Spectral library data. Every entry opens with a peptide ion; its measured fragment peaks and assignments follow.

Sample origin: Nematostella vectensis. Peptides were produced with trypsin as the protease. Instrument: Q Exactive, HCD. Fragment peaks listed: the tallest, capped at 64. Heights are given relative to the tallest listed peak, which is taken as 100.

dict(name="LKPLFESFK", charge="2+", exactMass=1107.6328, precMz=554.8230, mz=[84.045, 84.081, 86.097, 87.056, 101.071, 102.055, 104.053, 110.072, 120.081, 127.087, 129.102, 130.086, 133.043, 136.076, 147.113, 155.081, 158.092, 171.113, 173.129, 175.119, 180.102, 183.149, 185.165, 186.124, 197.165, 201.123, 207.113, 211.143, 225.160, 233.165, 235.106, 242.150, 242.186, 249.124, 261.127, 262.086, 277.118, 288.203, 349.152, 361.116, 381.213, 402.248, 434.234, 440.210, 487.255, 498.213, 498.281, 510.250, 513.282, 515.806, 545.781, 546.297, 574.286, 595.300, 619.341, 624.315, 657.325, 660.313, 770.403, 782.364, 867.460, 879.414], rel_int=[4, 14, 35, 6, 1, 2, 2, 4, 7, 2, 100, 2, 3, 5, 5, 3, 2, 2, 2, 5, 5, 6, 4, 2, 2, 12, 8, 4, 2, 2, 4, 2, 6, 2, 6, 2, 2, 4, 4, 2, 3, 2, 9, 12, 2, 2, 2, 2, 1, 1, 2, 2, 1, 2, 2, 2, 6, 7, 2, 5, 27, 4], annotation=["E-H2O immonium", "K-NH3 immonium", "L/I immonium", "", "", "E immonium", "", "", "F immonium", "", "y1-H2O", "y1-NH3", "", "", "y1", "", "", "", "", "", "", "", "", "", "", "", "", "", "b2-NH3", "", "", "", "b2", "", "", "", "", "", "", "", "y3", "", "y7++", "", "PLFE internal", "", "y8++", "y4", "", "", "", "", "PLFES internal", "", "", "", "y5", "", "y6", "", "y7", ""])
Confidence: near certain